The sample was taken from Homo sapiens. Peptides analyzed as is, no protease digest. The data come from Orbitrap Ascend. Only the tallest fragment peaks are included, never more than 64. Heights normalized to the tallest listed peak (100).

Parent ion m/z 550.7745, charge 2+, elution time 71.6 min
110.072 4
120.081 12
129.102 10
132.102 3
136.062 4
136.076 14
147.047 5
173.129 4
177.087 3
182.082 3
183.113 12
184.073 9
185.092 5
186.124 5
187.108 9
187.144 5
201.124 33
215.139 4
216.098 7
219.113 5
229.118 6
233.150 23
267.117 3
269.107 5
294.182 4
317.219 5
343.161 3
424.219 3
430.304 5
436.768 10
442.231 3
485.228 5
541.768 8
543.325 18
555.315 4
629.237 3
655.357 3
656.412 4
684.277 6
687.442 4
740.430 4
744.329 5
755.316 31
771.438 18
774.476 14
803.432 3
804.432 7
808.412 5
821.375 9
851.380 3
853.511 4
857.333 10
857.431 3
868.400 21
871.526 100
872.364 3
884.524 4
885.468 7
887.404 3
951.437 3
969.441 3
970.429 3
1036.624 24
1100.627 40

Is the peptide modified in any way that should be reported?
Nope.

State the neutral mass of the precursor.
With 1.00728 as the proton mass, (m/z − 1.00728) × 2 = 1099.534 Da.

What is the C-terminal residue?
L/I, leucine or isoleucine.

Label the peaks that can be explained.
* 110.07 = imm H
* 132.10 = y1
* 215.14 = y2-H2O
* 233.15 = y2
* 269.11 = b2
* 485.23 = b9(2+)
* 541.77 = parent-H2O(2+)
* 684.28 = b6
* 755.32 = b7
* 851.38 = b8-NH3
* 868.40 = b8
* 951.44 = b9-H2O
* 969.44 = b9

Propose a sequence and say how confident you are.
MHDSVNALTL
Match probability: 99%
Could also be: none

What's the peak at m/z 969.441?
m/z 969.441 is identified as b9, representing the first 9 residues (MHDSVNALT), charge 1+.

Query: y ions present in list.
y1 and y2.

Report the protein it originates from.
VPS35 endosomal protein-sorting factor-like (VPS35L, Q7Z3J2), residues 617 to 626.

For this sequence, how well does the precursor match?
Compared with the calculated m/z (550.7739), the error amounts to +1.1 ppm.